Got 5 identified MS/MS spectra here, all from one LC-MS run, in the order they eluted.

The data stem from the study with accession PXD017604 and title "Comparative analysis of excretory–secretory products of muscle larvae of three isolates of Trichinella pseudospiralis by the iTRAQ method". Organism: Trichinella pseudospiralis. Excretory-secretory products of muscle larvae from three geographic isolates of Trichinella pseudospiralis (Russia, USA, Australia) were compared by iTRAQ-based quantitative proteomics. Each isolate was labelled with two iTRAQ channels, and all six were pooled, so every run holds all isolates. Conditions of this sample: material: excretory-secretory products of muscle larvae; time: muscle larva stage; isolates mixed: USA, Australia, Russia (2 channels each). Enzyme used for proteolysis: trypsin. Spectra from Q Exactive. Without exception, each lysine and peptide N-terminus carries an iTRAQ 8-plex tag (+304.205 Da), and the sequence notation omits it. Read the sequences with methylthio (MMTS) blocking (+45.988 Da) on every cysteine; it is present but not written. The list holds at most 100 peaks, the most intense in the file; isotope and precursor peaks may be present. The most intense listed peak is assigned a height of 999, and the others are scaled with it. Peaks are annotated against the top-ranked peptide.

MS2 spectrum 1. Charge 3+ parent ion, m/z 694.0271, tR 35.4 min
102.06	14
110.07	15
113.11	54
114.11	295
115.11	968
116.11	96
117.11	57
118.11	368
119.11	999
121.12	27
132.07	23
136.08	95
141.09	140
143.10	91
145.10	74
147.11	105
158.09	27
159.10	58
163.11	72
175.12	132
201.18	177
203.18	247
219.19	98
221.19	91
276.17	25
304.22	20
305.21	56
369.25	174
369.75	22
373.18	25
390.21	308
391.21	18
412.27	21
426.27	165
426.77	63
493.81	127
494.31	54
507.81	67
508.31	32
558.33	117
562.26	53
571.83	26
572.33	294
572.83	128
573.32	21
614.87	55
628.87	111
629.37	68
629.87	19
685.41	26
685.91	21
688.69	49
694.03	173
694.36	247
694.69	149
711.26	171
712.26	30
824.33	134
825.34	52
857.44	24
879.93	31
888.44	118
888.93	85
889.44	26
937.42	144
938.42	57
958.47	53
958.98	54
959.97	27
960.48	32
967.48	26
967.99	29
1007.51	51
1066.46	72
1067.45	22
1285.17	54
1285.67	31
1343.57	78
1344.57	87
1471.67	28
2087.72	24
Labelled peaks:
y1+ +R: 175.12
y2+ +T: 276.17
y3+ +N: 390.21
y5+ +GD: 562.26
y6+ +C: 711.26
y7+ +L: 824.33
y8+ +L: 937.42
y9+ +E: 1066.46
y11+ +NY: 1343.57
b1++ +K: 369.25
b2++ +N: 426.27
b3++ +Y: 507.81
b4++ +E: 572.33
b5++ +L: 628.87
b6++ +L: 685.41
y1-NH3+: 158.09
y3-NH3+: 373.18
precursor+++: 694.03
E immonium: 102.06
Y immonium: 136.08
reporter: 113.11
reporter: 114.11
reporter: 115.11
reporter: 116.11
reporter: 117.11
reporter: 118.11
reporter: 119.11
reporter: 121.12
b1++ iso1: 369.75
y3+ iso1: 391.21
b2++ iso1: 426.77
b3++ iso1: 508.31
b4++ iso1: 572.83
b5++ iso1: 629.37
b5++ iso2: 629.87
b6++ iso1: 685.91
precursor+++ iso1: 694.36
precursor+++ iso2: 694.69
y6+ iso1: 712.26
y7+ iso1: 825.34
y8+ iso1: 938.42
y11+ iso1: 1344.57
Rank 1: KNYELLCGDNTR
Assignment confidence: high, 99%
Bonds covered: 10 of 11; Protein match: Serotransferrin (TF, Q29443)

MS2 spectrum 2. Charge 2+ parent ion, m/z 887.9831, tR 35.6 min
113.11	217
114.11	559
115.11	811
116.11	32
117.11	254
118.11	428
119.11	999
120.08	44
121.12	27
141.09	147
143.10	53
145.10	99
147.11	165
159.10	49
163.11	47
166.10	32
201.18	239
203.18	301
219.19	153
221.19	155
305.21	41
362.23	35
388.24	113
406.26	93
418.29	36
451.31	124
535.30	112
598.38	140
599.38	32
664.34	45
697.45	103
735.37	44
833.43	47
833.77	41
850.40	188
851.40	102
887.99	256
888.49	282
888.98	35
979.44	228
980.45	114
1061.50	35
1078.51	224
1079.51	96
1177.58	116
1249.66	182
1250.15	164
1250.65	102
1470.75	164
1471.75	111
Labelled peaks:
y1+ +K: 451.31
y2+ +F: 598.38
y3+ +V: 697.45
b1+ +T: 406.26
b2+ +E: 535.30
b3+ +E: 664.34
b4+ +A: 735.37
b5+ +D: 850.40
b6+ +E: 979.44
b7+ +V: 1078.51
b8+ +V: 1177.58
tag ion: 305.21
reporter: 113.11
reporter: 114.11
reporter: 115.11
reporter: 116.11
reporter: 117.11
reporter: 118.11
reporter: 119.11
reporter: 121.12
y2+ iso1: 599.38
b5+ iso1: 851.40
b6+ iso1: 980.45
b7+ iso1: 1079.51
Rank 1: TEEADEVVFK
Assignment confidence: high, 99%
Bonds covered: 9 of 9

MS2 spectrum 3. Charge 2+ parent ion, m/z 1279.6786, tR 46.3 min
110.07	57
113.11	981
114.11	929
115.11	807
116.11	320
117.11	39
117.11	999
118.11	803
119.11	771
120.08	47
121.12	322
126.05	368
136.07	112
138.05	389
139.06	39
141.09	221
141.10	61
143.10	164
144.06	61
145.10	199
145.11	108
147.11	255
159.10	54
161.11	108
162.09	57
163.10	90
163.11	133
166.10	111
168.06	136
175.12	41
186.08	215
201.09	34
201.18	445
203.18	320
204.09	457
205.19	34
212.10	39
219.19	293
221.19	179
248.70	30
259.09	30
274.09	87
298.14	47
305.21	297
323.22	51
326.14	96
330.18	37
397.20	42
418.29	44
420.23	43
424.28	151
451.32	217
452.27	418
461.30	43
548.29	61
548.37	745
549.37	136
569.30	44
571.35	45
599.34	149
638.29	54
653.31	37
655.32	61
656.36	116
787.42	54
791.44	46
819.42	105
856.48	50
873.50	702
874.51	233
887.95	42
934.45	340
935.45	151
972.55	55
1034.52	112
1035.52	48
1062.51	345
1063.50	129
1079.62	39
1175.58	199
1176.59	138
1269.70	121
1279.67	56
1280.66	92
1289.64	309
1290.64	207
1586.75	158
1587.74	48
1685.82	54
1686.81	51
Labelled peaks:
y1+ +K: 451.32
y2+ +P: 548.37
y5+ +PNN: 873.50
y6+ +V: 972.55
y9+ +PAE: 1269.70
b1+ +F: 452.27
b2+ +F: 599.34
b3+ +G: 656.36
b4+ +Y: 819.42
b5+ +D: 934.45
b6+ +Q: 1062.51
b7+ +I: 1175.58
b8+ +N: 1289.64
b11+ +PAE: 1586.75
b12+ +V: 1685.82
y5-NH3+: 856.48
a1+: 424.28
a2+: 571.35
a6+: 1034.52
precursor++: 1279.67
internal PNN: 326.14
internal PAEV: 397.20
Y immonium: 136.07
tag ion: 305.21
reporter: 113.11
reporter: 114.11
reporter: 115.11
reporter: 116.11
reporter: 117.11
reporter: 117.11
reporter: 118.11
reporter: 119.11
reporter: 121.12
y2+ iso1: 549.37
y5+ iso1: 874.51
b5+ iso1: 935.45
a6+ iso1: 1035.52
b8+ iso1: 1290.64
Rank 1: FFGYDQINPAEVPNNPK
Assignment confidence: high, 99%
Bonds covered: 12 of 16; Protein match: Myoglobin (GLBB, A0A0V1HP80)

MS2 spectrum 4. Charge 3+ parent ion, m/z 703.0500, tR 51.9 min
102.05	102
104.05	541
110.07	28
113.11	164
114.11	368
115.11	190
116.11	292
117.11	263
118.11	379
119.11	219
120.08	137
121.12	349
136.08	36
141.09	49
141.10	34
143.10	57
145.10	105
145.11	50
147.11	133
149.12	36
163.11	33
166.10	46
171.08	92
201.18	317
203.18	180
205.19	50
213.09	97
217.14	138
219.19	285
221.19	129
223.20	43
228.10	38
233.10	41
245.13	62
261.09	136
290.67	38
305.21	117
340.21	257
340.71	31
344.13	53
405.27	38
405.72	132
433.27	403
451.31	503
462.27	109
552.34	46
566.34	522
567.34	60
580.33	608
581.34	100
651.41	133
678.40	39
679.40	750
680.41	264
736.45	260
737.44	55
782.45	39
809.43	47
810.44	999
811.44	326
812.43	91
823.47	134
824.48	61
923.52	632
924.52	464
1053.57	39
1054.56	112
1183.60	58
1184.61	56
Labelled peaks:
y1+ +K: 451.31
y2+ +D: 566.34
y4+ +GL: 736.45
y5+ +S: 823.47
y7+ +ET: 1053.57
b1+ +Q: 433.27
b2+ +F: 580.33
b3+ +V: 679.40
b4+ +M: 810.44
b5+ +L: 923.52
b6+ +M: 1054.56
b7+ +E: 1183.60
a1+: 405.27
a2+: 552.34
a3+: 651.41
a4+: 782.45
internal ML-CO: 217.14
internal ME-CO: 233.10
internal ML: 245.13
internal ME: 261.09
E immonium: 102.05
M immonium: 104.05
tag ion: 305.21
reporter: 113.11
reporter: 114.11
reporter: 115.11
reporter: 116.11
reporter: 117.11
reporter: 118.11
reporter: 119.11
reporter: 121.12
y2+ iso1: 567.34
b2+ iso1: 581.34
b3+ iso1: 680.41
y4+ iso1: 737.44
y5+ iso1: 824.48
b5+ iso1: 924.52
b7+ iso1: 1184.61
Rank 1: QFVMLMETSGLDK
Assignment confidence: high, 99%
Bonds covered: 11 of 12

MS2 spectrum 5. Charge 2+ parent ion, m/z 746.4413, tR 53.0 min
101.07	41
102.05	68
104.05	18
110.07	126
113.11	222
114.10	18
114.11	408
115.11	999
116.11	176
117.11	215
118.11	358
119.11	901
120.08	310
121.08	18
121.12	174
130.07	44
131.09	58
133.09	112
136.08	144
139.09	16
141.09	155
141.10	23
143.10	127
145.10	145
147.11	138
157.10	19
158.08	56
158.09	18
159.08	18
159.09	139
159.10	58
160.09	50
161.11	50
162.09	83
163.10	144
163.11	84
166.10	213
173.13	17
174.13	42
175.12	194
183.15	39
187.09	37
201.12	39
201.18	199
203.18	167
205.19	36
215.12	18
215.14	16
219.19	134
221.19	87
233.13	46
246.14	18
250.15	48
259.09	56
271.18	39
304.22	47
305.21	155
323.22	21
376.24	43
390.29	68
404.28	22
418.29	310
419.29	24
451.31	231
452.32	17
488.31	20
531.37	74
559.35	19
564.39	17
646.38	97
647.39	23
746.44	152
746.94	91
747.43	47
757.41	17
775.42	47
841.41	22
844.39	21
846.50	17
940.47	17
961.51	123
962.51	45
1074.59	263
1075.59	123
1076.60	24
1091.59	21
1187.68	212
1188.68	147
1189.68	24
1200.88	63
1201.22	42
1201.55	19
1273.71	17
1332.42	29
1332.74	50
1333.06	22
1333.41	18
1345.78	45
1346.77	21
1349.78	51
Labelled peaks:
y1+ +R: 175.12
y4+ +SLL: 488.31
y5+ +A: 559.35
y6+ +S: 646.38
y7+ +E: 775.42
y8+ +W: 961.51
y9+ +L: 1074.59
b1+ +I: 418.29
b2+ +L: 531.37
b4+ +WE: 846.50
b7+ +SAS: 1091.59
y1-NH3+: 158.09
y2-NH3+: 271.18
y7-H2O+: 757.41
a1+: 390.29
precursor++: 746.44
E immonium: 102.05
W immonium: 159.09
reporter: 113.11
reporter: 114.10
reporter: 114.11
reporter: 115.11
reporter: 116.11
reporter: 117.11
reporter: 118.11
reporter: 119.11
reporter: 121.12
b1+ iso1: 419.29
y6+ iso1: 647.39
precursor++ iso1: 746.94
y8+ iso1: 962.51
y9+ iso1: 1075.59
y9+ iso2: 1076.60
Rank 1: ILWESASLLR
Assignment confidence: high, 99%
Bonds covered: 8 of 9; Protein match: Complement C3 (C3, Q2UVX4)